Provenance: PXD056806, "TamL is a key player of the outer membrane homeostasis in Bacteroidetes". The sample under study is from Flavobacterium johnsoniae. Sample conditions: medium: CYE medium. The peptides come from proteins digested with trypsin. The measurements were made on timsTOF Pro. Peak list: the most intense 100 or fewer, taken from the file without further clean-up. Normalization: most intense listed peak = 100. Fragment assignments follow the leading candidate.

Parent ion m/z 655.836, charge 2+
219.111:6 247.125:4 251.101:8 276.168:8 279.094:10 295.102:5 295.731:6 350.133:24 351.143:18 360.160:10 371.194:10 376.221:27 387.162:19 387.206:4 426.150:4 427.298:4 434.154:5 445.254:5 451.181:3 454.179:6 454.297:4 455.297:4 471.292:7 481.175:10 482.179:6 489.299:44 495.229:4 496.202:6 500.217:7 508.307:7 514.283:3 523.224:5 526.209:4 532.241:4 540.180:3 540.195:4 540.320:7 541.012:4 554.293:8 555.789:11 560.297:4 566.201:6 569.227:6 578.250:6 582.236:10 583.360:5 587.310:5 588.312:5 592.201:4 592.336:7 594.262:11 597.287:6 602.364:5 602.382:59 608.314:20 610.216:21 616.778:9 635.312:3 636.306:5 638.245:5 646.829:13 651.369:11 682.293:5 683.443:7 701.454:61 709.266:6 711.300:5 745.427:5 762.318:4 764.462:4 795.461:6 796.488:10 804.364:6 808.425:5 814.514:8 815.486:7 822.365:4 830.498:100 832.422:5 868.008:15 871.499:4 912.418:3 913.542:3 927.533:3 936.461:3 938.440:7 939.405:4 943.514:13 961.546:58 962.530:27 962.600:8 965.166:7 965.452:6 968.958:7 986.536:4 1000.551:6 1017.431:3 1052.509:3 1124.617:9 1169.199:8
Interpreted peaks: 376.221 is y3 +TQK; 489.299 is y4 +L; 602.382 is y5 +L; 701.454 is y6 +V; 830.498 is y7 +E; 961.546 is y8 +M; 1124.617 is y9 +Y; 350.133 is b3 +ADY; 481.175 is b4 +M; 610.216 is b5 +E; 822.365 is b7 +VL; 471.292 is y4-H2O; 683.443 is y6-H2O; 943.514 is y8-H2O; 554.293 is y9-NH3^2+; 592.201 is b5-H2O; 804.364 is b7-H2O; 646.829 is parent-H2O^2+; 360.160 is internal-MEV; 523.224 is internal-YMEV; 482.179 is b4 M+1
Peptide call: ADYMEVLLTQK
Conf.: almost certain, 99%
Competing matches: none
Molecular formula: C58H95N13O19S
Monoisotopic mass: 1309.6588 Da
Bonds covered: 7 of 10
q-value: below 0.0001
Protein match: RND efflux system, outer membrane lipoprotein, NodT family (Fjoh_4409, A5FBL1)
Location: 436-446
Protein's organism: Flavobacterium johnsoniae
Order not fixed by the main ion series: A1-D2, T9-K11